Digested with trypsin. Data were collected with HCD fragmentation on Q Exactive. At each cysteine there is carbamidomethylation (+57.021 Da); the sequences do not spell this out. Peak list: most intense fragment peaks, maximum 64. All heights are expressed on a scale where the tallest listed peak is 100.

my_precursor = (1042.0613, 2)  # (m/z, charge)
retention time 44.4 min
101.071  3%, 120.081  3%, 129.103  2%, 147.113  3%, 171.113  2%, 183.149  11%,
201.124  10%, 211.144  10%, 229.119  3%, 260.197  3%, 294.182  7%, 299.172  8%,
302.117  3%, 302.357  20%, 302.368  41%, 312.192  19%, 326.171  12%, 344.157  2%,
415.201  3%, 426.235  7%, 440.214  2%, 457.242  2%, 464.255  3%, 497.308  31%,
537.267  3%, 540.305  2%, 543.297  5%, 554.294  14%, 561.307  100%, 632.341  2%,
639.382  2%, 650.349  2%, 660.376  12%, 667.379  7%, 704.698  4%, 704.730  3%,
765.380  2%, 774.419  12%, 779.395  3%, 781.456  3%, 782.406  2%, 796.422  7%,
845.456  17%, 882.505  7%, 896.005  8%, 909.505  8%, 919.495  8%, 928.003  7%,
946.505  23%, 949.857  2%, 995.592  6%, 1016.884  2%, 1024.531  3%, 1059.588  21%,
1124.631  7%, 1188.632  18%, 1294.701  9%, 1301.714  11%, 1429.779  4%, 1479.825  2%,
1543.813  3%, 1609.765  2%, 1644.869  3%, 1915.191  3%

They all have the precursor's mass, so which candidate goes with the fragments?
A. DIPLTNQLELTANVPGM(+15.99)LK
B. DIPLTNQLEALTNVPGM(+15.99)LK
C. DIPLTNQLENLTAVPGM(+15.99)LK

It is A, DIPLTNQLELTANVPGM(+15.99)LK. Matching b and y ions: 20 for A, 18 for B and 17 for C.

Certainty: near certain, 99%
Annotation:
561.307 y5
497.308 y5-CH4SO
946.505 y9
1059.588 y10
312.192 internal PLT
1188.632 y11
845.456 y8
554.294 internal PLTNQ
660.376 y6
326.171 b3
774.419 y7
1301.714 y12
183.149 internal IP-CO
211.144 internal IP
201.124 a2
896.005 y17-CH4SO(2+)
919.495 y17-NH3(2+)
667.379 internal PLTNQL
928.003 y17(2+)
1124.631 y11-CH4SO
294.182 internal PLT-H2O
882.505 y9-CH4SO
426.235 internal PLTN
995.592 y10-CH4SO
1429.779 y13
302.117 internal PGM(+15.99)
229.119 b2
101.071 Q immonium
781.456 y8-CH4SO
1024.531 b9
147.113 y1
1644.869 y15
415.201 internal PGM(+15.99)L
464.255 y4
260.197 y2
1543.813 y14
782.406 b7
129.103 y1-H2O
1479.825 y14-CH4SO
765.380 b7-NH3
344.157 internal TNQ
457.242 internal LTNQ
540.305 b5